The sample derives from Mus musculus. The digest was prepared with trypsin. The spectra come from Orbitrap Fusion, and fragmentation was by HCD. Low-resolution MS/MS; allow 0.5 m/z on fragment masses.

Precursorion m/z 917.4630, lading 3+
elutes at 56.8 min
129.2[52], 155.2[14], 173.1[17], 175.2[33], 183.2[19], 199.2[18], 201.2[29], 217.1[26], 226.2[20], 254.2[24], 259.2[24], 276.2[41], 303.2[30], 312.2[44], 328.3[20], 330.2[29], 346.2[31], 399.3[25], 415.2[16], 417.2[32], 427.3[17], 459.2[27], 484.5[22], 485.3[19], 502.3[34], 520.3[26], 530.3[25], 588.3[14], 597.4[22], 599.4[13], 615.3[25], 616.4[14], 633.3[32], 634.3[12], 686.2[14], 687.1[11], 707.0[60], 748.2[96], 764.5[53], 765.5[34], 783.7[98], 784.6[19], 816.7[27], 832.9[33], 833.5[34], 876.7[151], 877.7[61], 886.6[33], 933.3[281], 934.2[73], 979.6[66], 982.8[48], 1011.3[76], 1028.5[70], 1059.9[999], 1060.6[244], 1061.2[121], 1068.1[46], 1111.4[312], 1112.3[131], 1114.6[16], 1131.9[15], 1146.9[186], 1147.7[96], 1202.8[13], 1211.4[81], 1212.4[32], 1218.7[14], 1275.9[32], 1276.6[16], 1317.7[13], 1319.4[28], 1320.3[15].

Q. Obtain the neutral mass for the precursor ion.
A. 2749.367 Da, from (m/z − 1.00728) × 3.

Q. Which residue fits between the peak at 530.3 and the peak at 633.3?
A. Observed 103.0, residue mass 103.0, matched to cysteine (C).

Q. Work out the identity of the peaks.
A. y1 +R 175.2; y2 +Q 303.2; y13++ 748.2; y14++ +A 783.7; y15++ +V 832.9; y16++ +S 876.7; y17++ +L 933.3; y18++ +V 982.8; y19++ +G 1011.3; y20++ +P 1059.9; y21++ +C 1111.4; y22++ +A 1146.9; y23++ +E 1211.4; y24++ +E 1275.9; y25++ +S 1319.4; b2 +LS 201.2; b3 +E 330.2; b4 +E 459.2; b5 +A 530.3; b6 +C 633.3; b9 +PGV 886.6; b3-H2O 312.2; b6-H2O 615.3; a5 502.3; b6 isotope 634.3

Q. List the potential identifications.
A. LSEEACPGVLSVAPTVTQPPGREEQR
ID confidence: 0.99

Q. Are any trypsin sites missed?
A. The number of missed sites is 1: after R22.